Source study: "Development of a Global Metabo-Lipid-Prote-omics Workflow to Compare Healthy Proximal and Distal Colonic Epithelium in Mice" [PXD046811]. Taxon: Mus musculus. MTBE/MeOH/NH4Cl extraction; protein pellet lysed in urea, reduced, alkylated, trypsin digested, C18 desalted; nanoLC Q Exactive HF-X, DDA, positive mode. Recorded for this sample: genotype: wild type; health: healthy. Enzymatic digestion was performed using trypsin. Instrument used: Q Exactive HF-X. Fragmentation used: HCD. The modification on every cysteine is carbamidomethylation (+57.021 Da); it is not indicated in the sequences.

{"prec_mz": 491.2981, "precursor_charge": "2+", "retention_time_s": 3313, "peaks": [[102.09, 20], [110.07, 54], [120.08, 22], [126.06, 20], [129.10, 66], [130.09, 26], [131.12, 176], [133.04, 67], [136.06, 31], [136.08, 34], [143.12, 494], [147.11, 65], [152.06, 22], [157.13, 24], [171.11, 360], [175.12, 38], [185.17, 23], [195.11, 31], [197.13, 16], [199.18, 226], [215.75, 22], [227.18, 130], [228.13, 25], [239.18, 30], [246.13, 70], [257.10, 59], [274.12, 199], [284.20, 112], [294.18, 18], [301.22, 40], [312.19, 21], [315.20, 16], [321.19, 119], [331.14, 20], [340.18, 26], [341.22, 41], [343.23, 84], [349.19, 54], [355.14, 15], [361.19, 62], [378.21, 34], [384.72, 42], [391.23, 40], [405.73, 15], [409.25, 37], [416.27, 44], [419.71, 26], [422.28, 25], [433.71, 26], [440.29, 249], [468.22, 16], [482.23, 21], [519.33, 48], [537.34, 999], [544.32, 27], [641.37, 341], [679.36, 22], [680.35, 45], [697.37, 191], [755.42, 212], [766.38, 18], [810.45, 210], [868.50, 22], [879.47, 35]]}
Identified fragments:
mz,ion
175.12,y1
199.18,a2
227.18,b2
321.19,y6 2+
341.22,b3
378.21,y7 2+
416.27,y4
544.32,y5
641.37,y6
755.42,y7
868.50,y8
Leading candidate: LLNPQGAIR
Confidence in the match: 0.99
Runners-up: none
PTMs: none | Calculated mass: 980.5767 Da | Mass error: +5.0 ppm | Explained intensity: 22% | Cleavages seen: 6 of 8 | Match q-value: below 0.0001 | From protein: Mucin-2 (Fcgbp, E9Q9C6) | Species: Mus musculus | Observed mass: 980.582 Da | Order not shown by the fragments: G6-I8
Probable second peptide in the scan: AVLCPPPVK, 2+, precursor 490.78. Ions: y1 147.11, b2 171.11, b3 284.20, y3 343.23, y4 440.29, y5 537.34, y6 697.37, y7 810.45